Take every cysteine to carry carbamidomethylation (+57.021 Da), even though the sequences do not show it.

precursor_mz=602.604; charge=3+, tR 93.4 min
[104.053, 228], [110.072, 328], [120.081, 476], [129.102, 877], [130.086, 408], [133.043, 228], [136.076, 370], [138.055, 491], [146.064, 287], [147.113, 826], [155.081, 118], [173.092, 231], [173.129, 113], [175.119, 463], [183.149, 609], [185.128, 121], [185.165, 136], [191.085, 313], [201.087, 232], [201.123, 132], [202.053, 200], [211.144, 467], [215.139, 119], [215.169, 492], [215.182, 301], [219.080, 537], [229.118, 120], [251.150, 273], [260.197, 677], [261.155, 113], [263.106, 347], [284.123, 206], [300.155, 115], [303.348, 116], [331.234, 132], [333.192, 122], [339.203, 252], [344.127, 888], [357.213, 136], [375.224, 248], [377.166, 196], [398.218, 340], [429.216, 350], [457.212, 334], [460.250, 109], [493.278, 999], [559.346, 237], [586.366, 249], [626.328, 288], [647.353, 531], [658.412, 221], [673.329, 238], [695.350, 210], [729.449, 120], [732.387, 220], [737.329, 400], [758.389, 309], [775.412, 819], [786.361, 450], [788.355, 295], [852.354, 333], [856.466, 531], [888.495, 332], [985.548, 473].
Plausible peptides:
1. IHFVECPAN[Deamidated]GAM[Oxidation]EWK [almost certain, 99%]
Intensity explained: 29%
Bonds covered: 8 of 14
Order not shown by the fragments: I1-H2, V4-E5, P7-A8, G10-E13
Fragment matches:
[104.053, 228] imm. M, [110.072, 328] imm. H, [120.081, 476] imm. F, [129.102, 877] y1-H2O, [130.086, 408] y1-NH3, [133.043, 228] imm. C(cam), [136.076, 370] ?, [138.055, 491] ?, [146.064, 287] ?, [147.113, 826] y1, [155.081, 118] ?, [173.092, 231] ?, [173.129, 113] ?, [175.119, 463] ?, [183.149, 609] ?, [185.128, 121] ?, [185.165, 136] ?, [191.085, 313] ?, [201.087, 232] ?, [201.123, 132] ?, [202.053, 200] ?, [211.144, 467] ?, [215.139, 119] ?, [215.169, 492] ?, [215.182, 301] ?, [219.080, 537] ?, [229.118, 120] ?, [251.150, 273] b2, [260.197, 677] ?, [261.155, 113] ?, [263.106, 347] ?, [284.123, 206] PAN[Deamidated] internal, [300.155, 115] ?, [303.348, 116] ?, [331.234, 132] ?, [333.192, 122] y2, [339.203, 252] ?, [344.127, 888] ?, [357.213, 136] ?, [375.224, 248] ?, [377.166, 196] ?, [398.218, 340] b3, [429.216, 350] ?, [457.212, 334] ?, [460.250, 109] ?, [493.278, 999] ?, [559.346, 237] ?, [586.366, 249] ?, [626.328, 288] b5, [647.353, 531] ?, [658.412, 221] ?, [673.329, 238] y6-CH4SO, [695.350, 210] ?, [729.449, 120] ?, [732.387, 220] ?, [737.329, 400] y6, [758.389, 309] ?, [775.412, 819] ?, [786.361, 450] b6, [788.355, 295] y7-CH4SO, [852.354, 333] y7, [856.466, 531] ?, [888.495, 332] ?, [985.548, 473] ?.

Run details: Sample details: organism: microbial mat metagenome (Epsilon- and Gammaproteobacteria); material: filamentous microbial biofilm; setting: shallow-water marine gas vent, about 3 m depth; extract: total protein, Laemmli buffer and urea, in-gel trypsin digest; method: label-free nanoLC-MS/MS, C18, Q Exactive HF, data-dependent acquisition. The proteins had been digested by trypsin.